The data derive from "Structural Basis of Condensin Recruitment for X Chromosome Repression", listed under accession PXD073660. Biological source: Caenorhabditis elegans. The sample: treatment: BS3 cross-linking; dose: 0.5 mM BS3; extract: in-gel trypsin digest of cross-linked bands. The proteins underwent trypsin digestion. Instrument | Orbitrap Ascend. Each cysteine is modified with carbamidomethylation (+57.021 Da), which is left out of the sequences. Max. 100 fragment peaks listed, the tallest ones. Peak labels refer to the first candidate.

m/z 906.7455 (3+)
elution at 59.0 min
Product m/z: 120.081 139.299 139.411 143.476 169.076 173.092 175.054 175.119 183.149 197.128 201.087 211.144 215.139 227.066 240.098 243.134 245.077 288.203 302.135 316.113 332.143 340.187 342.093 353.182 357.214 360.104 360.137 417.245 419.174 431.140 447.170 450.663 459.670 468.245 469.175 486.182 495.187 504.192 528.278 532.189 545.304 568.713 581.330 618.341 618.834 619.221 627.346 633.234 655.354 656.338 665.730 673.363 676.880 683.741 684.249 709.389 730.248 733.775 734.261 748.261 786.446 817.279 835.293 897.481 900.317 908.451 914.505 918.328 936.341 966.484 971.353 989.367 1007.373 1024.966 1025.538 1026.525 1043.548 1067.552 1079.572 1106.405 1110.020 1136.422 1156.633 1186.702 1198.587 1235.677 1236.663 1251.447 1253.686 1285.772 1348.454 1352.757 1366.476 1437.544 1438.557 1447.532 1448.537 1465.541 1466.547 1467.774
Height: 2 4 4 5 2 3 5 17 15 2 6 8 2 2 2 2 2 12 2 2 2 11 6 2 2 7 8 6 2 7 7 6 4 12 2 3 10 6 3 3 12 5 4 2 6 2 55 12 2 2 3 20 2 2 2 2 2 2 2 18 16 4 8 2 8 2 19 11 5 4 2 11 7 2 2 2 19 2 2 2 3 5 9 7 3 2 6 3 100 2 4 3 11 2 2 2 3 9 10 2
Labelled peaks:
  173.092 internal TA
  175.119 y1
  183.149 internal PL-CO
  197.128 internal VP
  201.087 internal AE
  211.144 internal PL
  215.139 internal LE-CO
  227.066 internal ED-H2O
  243.134 internal LE
  245.077 internal ED
  288.203 y2
  302.135 internal TAE
  316.113 internal AED
  332.143 a2
  340.187 internal PLE
  342.093 internal EDD-H2O
  360.104 internal EDD
  360.137 b2
  417.245 y3
  419.174 a3
  431.140 internal AEDD
  447.170 b3
  468.245 internal PLEQ
  486.182 b4-H2O
  504.192 b4
  528.278 y4-NH3
  545.304 y4
  581.330 internal PLEQI
  618.341 y10-H2O 2+
  618.834 y10-NH3 2+
  627.346 y10 2+
  633.234 b5
  655.354 y5-H2O
  656.338 y5-NH3
  673.363 y5
  676.880 y11 2+
  709.389 internal PLEQIQ
  730.248 b6-H2O
  748.261 b6
  786.446 y6
  817.279 b7-H2O
  835.293 b7
  897.481 y7-NH3
  914.505 y7
  918.328 b8-H2O
  936.341 b8
  989.367 b9-H2O
  1007.373 b9
  1025.538 y8-H2O
  1026.525 y8-NH3
  1043.548 y8
  1136.422 b10
  1156.633 y9
  1235.677 y10-H2O
  1236.663 y10-NH3
  1251.447 b11
  1253.686 y10
  1348.454 b12-H2O
  1352.757 y11
  1366.476 b12
  1437.544 a13
  1438.557 a13 isotope
  1447.532 b13-H2O
  1448.537 b13-H2O isotope
  1465.541 b13
  1466.547 b13 isotope
  1467.774 y12
Proposed peptides:
1) [Delta:H(2)C(2)]-M[Oxidation]WSGEDSTAEDDVPLEQIQQEIR (45%)
2) [Delta:H(2)C(2)]-MW[Oxidation]SGEDSTAEDDVPLEQIQQEIR (25%)
The doubt is over which residue is modified.
Neutral mass: 2717.215 Da